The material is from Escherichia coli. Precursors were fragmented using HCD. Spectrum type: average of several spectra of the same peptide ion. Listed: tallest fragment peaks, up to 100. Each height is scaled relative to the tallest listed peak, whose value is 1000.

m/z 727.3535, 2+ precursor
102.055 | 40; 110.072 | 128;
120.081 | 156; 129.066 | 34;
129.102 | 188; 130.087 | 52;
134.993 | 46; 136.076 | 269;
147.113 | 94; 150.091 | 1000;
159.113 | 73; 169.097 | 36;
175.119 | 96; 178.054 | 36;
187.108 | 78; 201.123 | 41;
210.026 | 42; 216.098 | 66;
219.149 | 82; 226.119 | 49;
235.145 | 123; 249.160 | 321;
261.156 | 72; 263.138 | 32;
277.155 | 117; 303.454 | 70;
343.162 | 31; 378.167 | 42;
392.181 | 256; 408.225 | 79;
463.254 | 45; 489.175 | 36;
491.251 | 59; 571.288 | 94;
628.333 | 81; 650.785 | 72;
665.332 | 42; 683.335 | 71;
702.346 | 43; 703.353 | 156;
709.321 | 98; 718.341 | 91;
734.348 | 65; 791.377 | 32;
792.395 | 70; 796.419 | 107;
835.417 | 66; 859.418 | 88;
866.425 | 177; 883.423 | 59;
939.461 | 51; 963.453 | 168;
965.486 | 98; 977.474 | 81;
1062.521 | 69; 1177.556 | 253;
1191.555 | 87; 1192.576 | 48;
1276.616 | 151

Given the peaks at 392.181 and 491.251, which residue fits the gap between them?
Spacing 99.070 -> valine (V), residue mass 99.068.

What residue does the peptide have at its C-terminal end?
Residue: lysine (K).

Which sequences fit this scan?
YIDVGATYYFNK - 0.99

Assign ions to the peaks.
120.081 immonium F, 129.102 y1-H2O, 130.087 y1-NH3, 136.076 immonium Y, 147.113 y1, 249.160 a2, 261.156 y2, 277.155 b2, 343.162 int. DVGA, 392.181 b3, 408.225 y3, 463.254 a4, 491.251 b4, 571.288 y4, 702.346 b7-H2O, 718.341 precursor-H2O++, 734.348 y5, 883.423 b8, 963.453 y8, 1062.521 y9, 1177.556 y10

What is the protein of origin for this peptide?
Outer membrane porin PhoE (phoE, P02932), residues 305 to 316.

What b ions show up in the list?
b2, b3, b4 and b8.

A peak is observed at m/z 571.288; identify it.
Ion y4 is the peak at m/z 571.288: the last 4 residues (YFNK), charge 1+.